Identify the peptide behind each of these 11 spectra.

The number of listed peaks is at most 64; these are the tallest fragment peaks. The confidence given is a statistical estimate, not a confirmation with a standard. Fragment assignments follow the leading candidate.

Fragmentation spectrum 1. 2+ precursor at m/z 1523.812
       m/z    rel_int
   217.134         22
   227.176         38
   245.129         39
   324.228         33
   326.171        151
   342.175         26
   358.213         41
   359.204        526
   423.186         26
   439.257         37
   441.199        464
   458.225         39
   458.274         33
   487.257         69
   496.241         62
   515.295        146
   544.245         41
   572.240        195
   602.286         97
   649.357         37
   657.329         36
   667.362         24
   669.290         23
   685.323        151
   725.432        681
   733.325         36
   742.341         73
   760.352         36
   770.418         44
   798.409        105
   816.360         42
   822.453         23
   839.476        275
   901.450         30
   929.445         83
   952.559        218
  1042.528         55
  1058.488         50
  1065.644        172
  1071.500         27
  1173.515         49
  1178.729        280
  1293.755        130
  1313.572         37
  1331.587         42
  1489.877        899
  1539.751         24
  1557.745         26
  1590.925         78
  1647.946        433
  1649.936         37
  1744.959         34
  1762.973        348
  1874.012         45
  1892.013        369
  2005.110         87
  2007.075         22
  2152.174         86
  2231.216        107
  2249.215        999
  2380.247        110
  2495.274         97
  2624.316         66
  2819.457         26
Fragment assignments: 359.20 (y3 +PSR), 458.27 (y4 +V), 515.30 (y5 +G), 725.43 (y7 +PL), 839.48 (y8 +N), 952.56 (y9 +L), 1065.64 (y10 +I), 1178.73 (y11 +I), 1293.76 (y12 +D), 1489.88 (y14 +PV), 1590.93 (y15 +T), 1647.95 (y16 +G), 1762.97 (y17 +D), 1892.01 (y18 +E), 2005.11 (y19 +L), 2152.17 (y20 +F), 2249.22 (y21 +P), 2380.25 (y22 +M), 2495.27 (y23 +D), 2624.32 (y24 +E), 227.18 (b2 +IL), 324.23 (b3 +P), 667.36 (b6 +VED), 798.41 (b7 +M), 1042.53 (b9 +PF), 1557.75 (b14), 342.18 (y3-NH3), 822.45 (y8-NH3), 1744.96 (y17-H2O), 1874.01 (y18-H2O), 2231.22 (y21-H2O), 649.36 (b6-H2O), 1539.75 (b14-H2O), 770.42 (a7), 217.13 (PF-CO internal), 245.13 (PF internal), 326.17 (PVE internal), 358.21 (PFL internal), 439.26 (LPVE internal), 441.20 (PVED internal), 487.26 (PFLE internal), 572.24 (PVEDM internal), 602.29 (PFLED internal), 669.29 (PVEDMP internal)
Putative IDs:
1) ILPVEDMPFLEDGTPVDIILNPLGVPSR (firm)

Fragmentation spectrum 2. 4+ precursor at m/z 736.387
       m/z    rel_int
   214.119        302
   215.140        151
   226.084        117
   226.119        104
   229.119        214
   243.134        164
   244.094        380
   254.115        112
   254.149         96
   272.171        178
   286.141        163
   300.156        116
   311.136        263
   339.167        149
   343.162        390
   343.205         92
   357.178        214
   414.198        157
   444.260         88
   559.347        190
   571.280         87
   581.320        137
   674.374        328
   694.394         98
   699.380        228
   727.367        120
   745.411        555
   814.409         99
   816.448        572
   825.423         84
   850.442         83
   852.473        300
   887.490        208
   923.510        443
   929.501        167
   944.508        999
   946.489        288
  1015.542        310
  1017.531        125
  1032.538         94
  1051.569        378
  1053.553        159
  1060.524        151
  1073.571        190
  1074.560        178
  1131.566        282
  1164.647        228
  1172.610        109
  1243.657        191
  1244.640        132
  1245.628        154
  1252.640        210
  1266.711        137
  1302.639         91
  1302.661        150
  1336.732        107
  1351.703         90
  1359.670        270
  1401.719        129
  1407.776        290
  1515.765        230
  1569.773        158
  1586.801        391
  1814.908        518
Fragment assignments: 559.35 (y5), 674.37 (y6 +D), 745.41 (y7 +A), 816.45 (y8 +A), 887.49 (y9 +A), 944.51 (y10 +G), 1015.54 (y11 +A), 1243.66 (y13 +DL), 214.12 (b2 +VN), 343.16 (b3 +E), 1302.64 (b13), 1401.72 (b14 +V), 1515.77 (b15 +N), 1586.80 (b16 +A), 850.44 (b17++ +I), 1814.91 (b18 +D), 1569.77 (b16-NH3), 215.14 (EL-CO internal), 226.08 (NE-H2O internal), 229.12 (ID internal), 243.13 (EL internal), 244.09 (NE internal), 300.16 (ELG internal), 339.17 (NEL-H2O internal), 357.18 (NEL internal), 414.20 (NELG internal)
Putative IDs:
1) VNELGGPLAAHQDVNAIDLAGAAADAELVK (firm)

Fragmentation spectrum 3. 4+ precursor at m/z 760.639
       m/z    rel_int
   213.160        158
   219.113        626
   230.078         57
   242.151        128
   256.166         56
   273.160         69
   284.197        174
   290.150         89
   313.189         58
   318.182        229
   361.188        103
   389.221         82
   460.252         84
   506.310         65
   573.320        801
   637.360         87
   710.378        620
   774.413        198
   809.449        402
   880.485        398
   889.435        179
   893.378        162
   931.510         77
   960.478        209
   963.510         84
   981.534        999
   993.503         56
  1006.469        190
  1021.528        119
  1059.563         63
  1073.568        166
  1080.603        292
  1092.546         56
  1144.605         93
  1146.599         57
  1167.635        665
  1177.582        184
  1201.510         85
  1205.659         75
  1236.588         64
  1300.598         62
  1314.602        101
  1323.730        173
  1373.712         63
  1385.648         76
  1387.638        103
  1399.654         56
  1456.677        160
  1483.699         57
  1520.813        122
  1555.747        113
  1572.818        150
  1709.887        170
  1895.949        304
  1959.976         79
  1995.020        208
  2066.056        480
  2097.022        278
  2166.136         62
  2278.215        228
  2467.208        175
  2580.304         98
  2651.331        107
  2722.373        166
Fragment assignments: 573.32 (y5), 710.38 (y6 +H), 809.45 (y7 +V), 880.49 (y8 +A), 981.53 (y9 +T), 1167.64 (y11 +SV), 1323.73 (y13 +GV), 2097.02 (y20), 2580.30 (y25), 2651.33 (y26 +A), 2722.37 (y27 +A), 219.11 (b2 +FA), 318.18 (b3 +V), 389.22 (b4 +A), 460.25 (b5 +A), 2467.21 (b25), 242.15 (AVA internal), 256.17 (AAL internal), 313.19 (AVAA internal)
Putative IDs:
1) FAVAALAEGLHAEESGYGVSVTAVHPGLMR (good)

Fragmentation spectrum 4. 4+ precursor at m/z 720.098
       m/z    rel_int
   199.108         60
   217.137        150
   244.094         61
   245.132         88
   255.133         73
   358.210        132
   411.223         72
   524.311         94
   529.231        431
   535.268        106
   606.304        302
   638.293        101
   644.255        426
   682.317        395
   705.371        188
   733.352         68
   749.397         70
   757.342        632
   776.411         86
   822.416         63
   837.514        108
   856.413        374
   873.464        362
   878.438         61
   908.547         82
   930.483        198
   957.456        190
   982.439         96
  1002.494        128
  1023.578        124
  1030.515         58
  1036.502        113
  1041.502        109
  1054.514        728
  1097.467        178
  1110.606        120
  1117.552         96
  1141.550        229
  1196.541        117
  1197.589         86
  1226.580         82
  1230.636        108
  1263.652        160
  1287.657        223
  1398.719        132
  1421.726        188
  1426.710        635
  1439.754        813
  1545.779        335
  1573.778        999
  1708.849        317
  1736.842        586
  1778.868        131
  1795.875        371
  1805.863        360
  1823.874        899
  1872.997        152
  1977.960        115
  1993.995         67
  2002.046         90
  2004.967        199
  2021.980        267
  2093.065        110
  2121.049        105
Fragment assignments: 529.23 (y4), 644.26 (y5 +D), 757.34 (y6 +L), 856.41 (y7 +V), 957.46 (y8 +T), 1054.51 (y9 +P), 1141.55 (y10 +S), 682.32 (b6), 1263.65 (b12), 1426.71 (b13 +Y), 1573.78 (b14 +F), 1736.84 (b15 +Y), 1823.87 (b16 +S), 2021.98 (b18 +PT), 2121.05 (b19 +V), 1117.55 (b20++ +L), 1036.50 (y9-H2O), 1805.86 (b16-H2O), 2004.97 (b18-NH3), 1002.49 (b18-H2O++), 1398.72 (a13), 1545.78 (a14), 1708.85 (a15), 1795.88 (a16), 199.11 (PT internal)
Putative IDs:
1) RPEPSDVRPATGYFYSPTVLDGC(+57.02)HR (good)

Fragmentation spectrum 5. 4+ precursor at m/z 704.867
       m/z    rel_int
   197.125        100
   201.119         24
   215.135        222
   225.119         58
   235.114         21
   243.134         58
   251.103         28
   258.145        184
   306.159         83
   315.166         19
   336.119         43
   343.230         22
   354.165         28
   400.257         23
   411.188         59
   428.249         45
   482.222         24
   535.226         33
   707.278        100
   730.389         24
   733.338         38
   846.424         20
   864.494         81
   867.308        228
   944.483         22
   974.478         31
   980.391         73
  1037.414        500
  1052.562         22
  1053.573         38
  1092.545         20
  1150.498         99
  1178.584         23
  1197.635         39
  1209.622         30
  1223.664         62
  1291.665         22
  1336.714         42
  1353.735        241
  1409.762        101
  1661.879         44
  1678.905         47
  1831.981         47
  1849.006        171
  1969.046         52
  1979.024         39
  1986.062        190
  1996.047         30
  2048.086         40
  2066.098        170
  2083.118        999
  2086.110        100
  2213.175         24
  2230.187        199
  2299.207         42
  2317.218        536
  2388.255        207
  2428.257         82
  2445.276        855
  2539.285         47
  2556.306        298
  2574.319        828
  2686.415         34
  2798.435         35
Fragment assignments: 944.48 (y9), 1197.64 (y11 +PR), 1353.74 (y12 +R), 1678.91 (y15 +PLD), 1849.01 (y17 +GL), 1986.06 (y18 +H), 2083.12 (y19 +P), 2230.19 (y20 +F), 2317.22 (y21 +S), 2388.26 (y22 +A), 2445.28 (y23 +G), 2574.32 (y24 +E), 243.13 (b2 +EL), 1336.71 (y12-NH3), 1661.88 (y15-NH3), 1831.98 (y17-NH3), 1969.05 (y18-NH3), 2066.10 (y19-NH3), 2213.18 (y20-NH3), 2299.21 (y21-H2O), 2428.26 (y23-NH3), 2556.31 (y24-H2O), 354.17 (b3-H2O), 411.19 (b4-H2O), 482.22 (b5-H2O), 258.15 (LSG internal)
Putative IDs:
1) ELEGASFPHGLPLDRPRPETLSGQGR (good)

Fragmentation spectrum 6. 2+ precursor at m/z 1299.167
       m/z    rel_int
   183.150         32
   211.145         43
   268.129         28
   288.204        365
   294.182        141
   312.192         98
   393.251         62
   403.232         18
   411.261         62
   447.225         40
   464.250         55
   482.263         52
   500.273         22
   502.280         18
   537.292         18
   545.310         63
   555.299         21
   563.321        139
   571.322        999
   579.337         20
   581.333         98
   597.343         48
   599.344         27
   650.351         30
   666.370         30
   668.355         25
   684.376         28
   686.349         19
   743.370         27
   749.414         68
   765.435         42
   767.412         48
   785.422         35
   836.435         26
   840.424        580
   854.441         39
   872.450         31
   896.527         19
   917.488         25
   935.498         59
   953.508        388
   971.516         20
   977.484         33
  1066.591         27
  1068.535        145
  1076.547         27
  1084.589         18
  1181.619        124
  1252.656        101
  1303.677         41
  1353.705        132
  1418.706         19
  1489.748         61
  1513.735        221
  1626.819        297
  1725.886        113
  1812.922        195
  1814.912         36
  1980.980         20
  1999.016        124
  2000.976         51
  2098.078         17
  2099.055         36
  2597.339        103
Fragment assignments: 288.20 (y2 +LR), 403.23 (y3 +D), 571.32 (y5 +PA), 686.35 (y6 +D), 743.37 (y7 +G), 840.42 (y8 +P), 953.51 (y9 +L), 1068.54 (y10 +D), 1181.62 (y11 +L), 1252.66 (y12 +A), 1353.71 (y13 +T), 1513.74 (y14 +C(+57.02)), 1626.82 (y15 +L), 1725.89 (y16 +V), 1812.92 (y17 +S), 1999.02 (y18 +W), 2098.08 (y19 +V), 500.27 (b5), 599.34 (b6 +V), 785.42 (b7 +W), 872.45 (b8 +S), 971.52 (b9 +V), 935.50 (y9-H2O), 668.36 (y13-H2O++), 1980.98 (y18-H2O), 268.13 (b3-H2O), 482.26 (b5-H2O), 581.33 (b6-H2O), 767.41 (b7-H2O), 854.44 (b8-H2O), 1066.59 (b10-H2O), 2597.34 (p), 183.15 (PL-CO internal), 211.15 (PL internal), 294.18 (TPL-H2O internal), 312.19 (TPL internal), 411.26 (PLTV internal), 597.34 (PLTVW internal), 684.38 (PLTVWS internal)
Putative IDs:
1) STPLTVWSVLC(+57.02)TALDLPGDPADLR (firm)

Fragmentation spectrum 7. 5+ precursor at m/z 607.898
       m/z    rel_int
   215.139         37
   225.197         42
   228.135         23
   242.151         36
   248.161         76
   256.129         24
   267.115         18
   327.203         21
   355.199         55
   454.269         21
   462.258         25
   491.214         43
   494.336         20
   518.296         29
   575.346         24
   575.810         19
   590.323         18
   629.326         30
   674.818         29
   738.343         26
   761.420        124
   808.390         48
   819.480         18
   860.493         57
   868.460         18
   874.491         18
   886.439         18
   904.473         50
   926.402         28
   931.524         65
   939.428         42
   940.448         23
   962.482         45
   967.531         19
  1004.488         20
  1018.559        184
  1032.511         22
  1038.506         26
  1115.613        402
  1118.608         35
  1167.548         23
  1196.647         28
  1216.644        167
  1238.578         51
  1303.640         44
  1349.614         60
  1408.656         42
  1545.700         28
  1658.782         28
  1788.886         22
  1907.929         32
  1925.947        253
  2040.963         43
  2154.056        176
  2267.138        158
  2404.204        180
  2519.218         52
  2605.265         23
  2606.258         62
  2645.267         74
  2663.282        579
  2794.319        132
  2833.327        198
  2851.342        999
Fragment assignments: 518.30 (y4), 1032.51 (y8), 1303.64 (y10 +RD), 738.34 (y12++ +GD), 1788.89 (y15 +LLS), 1925.95 (y16 +H), 2040.96 (y17 +D), 2154.06 (y18 +L), 2267.14 (y19 +L), 2404.20 (y20 +H), 2519.22 (y21 +D), 2606.26 (y22 +S), 2663.28 (y23 +G), 2794.32 (y24 +M), 2851.34 (y25 +G), 242.15 (b3 +AIG), 1545.70 (y13-NH3), 1658.78 (y14-NH3), 886.44 (y15-NH3++), 1907.93 (y16-H2O), 2645.27 (y23-H2O), 2833.33 (y25-H2O), 215.14 (TI internal)
Putative IDs:
1) AIGMGSDHLLDHLLSGDRDRDQDETIR (firm)

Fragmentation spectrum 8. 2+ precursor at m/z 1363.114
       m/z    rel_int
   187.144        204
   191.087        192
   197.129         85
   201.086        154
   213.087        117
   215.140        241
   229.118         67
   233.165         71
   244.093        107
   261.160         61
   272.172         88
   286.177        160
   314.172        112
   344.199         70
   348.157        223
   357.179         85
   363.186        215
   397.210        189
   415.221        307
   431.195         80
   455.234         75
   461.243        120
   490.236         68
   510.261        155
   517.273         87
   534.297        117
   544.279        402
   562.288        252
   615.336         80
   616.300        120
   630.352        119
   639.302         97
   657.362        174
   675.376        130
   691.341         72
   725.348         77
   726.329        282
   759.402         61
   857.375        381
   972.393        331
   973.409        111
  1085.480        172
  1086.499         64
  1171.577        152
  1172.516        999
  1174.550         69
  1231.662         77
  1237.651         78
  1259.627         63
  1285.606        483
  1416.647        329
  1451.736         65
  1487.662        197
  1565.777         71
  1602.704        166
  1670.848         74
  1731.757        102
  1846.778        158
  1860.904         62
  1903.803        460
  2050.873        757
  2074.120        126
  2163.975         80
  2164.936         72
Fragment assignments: 363.19 (y3 +SEK), 510.26 (y4 +F), 639.30 (y5 +E), 726.33 (y6 +S), 857.38 (y7 +M), 972.39 (y8 +D), 1085.48 (y9 +L), 1172.52 (y10 +S), 1285.61 (y11 +I), 1416.65 (y12 +M), 1487.66 (y13 +A), 1602.70 (y14 +D), 1731.76 (y15 +E), 1846.78 (y16 +D), 1903.80 (y17 +G), 2050.87 (y18 +F), 2163.98 (y19 +L), 215.14 (b2 +TL), 286.18 (b3 +A), 415.22 (b4 +E), 562.29 (b5 +F), 675.38 (b6 +L), 197.13 (b2-H2O), 397.21 (b4-H2O), 544.28 (b5-H2O), 657.36 (b6-H2O), 187.14 (a2), 534.30 (a5), 201.09 (AE internal), 229.12 (LD internal), 233.17 (FL-CO internal), 261.16 (FL internal), 314.17 (LAE internal), 348.16 (AEF internal), 431.20 (DAMI internal), 461.24 (LAEF internal)
Putative IDs:
1) TLAEFLFGDEDAMISLDMSEFSEK (firm)

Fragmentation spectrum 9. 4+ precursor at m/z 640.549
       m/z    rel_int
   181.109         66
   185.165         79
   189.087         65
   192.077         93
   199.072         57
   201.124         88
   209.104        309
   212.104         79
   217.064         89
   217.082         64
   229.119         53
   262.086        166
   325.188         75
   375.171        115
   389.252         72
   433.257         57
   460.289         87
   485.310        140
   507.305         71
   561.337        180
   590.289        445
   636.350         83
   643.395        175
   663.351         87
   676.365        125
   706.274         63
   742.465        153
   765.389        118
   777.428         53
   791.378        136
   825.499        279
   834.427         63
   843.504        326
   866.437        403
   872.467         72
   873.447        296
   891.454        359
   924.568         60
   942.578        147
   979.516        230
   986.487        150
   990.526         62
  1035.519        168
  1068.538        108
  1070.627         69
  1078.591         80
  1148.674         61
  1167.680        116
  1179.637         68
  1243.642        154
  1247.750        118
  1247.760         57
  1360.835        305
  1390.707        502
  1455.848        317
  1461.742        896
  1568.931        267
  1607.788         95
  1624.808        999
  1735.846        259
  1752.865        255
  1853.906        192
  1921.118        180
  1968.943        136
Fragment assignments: 590.29 (y4), 986.49 (y8), 1243.64 (y10 +TR), 1390.71 (y11 +F), 1461.74 (y12 +A), 1624.81 (y13 +Y), 1752.87 (y14 +Q), 1853.91 (y15 +T), 1968.94 (y16 +D), 262.09 (b2 +M(+15.99)N), 375.17 (b3 +L), 706.27 (b6 +DTD), 1607.79 (y13-NH3), 1735.85 (y14-NH3)
Putative IDs:
1) M(+15.99)NLDTDTQYAFTRPIADHMFR (firm)

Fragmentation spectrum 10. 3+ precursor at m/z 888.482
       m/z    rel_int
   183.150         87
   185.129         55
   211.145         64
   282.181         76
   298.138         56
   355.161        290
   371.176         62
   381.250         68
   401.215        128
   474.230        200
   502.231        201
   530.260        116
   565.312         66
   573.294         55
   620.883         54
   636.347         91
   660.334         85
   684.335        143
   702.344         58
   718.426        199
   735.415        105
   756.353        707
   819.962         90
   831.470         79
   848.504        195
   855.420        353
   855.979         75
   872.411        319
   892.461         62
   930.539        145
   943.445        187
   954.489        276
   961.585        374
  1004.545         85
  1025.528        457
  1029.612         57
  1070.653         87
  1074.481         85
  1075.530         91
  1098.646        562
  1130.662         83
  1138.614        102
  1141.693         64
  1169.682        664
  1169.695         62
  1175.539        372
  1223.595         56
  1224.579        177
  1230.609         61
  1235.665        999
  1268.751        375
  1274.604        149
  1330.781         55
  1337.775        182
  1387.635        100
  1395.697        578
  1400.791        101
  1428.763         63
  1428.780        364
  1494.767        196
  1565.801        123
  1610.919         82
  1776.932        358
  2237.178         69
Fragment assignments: 401.22 (y3 +PER), 530.26 (y4 +E), 756.35 (y6 +PE), 855.42 (y7 +V), 954.49 (y8 +V), 1025.53 (y9 +A), 1138.61 (y10 +I), 1235.67 (y11 +P), 1395.70 (y12 +C(+57.02)), 1494.77 (y13 +V), 1565.80 (y14 +A), 565.31 (b6), 636.35 (b7 +A), 735.42 (b8 +V), 848.50 (b9 +L), 961.59 (b10 +L), 1098.65 (b11 +H), 1169.68 (b12 +A), 1268.75 (b13 +V), 1428.78 (b14 +C(+57.02)), 819.96 (b16++ +PI), 1070.65 (a11), 1141.69 (a12), 1400.79 (a14), 183.15 (PI-CO internal), 185.13 (IA internal), 211.15 (PI internal), 282.18 (PIA internal), 371.18 (C(+57.02)PI internal), 381.25 (PIAV internal)
Putative IDs:
1) LGSVAHAVLLHAVC(+57.02)PIAVVPEEPER (firm)

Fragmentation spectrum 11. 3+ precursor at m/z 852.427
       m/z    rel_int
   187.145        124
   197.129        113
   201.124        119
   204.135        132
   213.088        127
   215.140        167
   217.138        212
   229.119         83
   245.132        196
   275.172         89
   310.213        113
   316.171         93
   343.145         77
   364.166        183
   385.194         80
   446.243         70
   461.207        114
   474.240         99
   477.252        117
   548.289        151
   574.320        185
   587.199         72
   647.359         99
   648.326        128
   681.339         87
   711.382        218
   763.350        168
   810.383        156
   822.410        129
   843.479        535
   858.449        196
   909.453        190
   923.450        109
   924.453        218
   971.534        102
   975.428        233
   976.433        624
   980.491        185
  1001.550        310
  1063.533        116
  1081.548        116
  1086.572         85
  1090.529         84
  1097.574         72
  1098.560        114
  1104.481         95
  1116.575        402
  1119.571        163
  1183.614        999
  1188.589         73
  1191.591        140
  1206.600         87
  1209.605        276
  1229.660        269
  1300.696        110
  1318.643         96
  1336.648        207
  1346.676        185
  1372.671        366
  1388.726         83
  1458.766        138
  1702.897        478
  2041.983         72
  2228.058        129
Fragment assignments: 204.14 (y2 +GK), 275.17 (y3 +A), 574.32 (y6 +AEV), 711.38 (y7 +H), 858.45 (y8 +F), 971.53 (y9 +I), 1183.61 (y11 +PD), 1346.68 (y12 +Y), 2041.98 (y19), 2228.06 (y20 +W), 215.14 (b2 +LT), 909.45 (b8), 980.49 (b9 +A), 1081.55 (b10 +T), 1209.61 (b11 +Q), 1372.67 (b12 +Y), 197.13 (b2-H2O), 310.21 (b3-H2O), 1063.53 (b10-H2O), 1191.59 (b11-H2O), 187.15 (a2), 681.34 (PDIFHA internal)
Putative IDs:
1) LTIWGNHSATQYPDIFHAEVAGK (firm)

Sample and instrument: Species of origin: Streptomyces rimosus subsp. rimosus. Peptides were produced with trypsin as the protease. For these measurements the instrument was Q Exactive HF. Where isotope peaks gave a fragment's charge, it was converted to its singly charged m/z.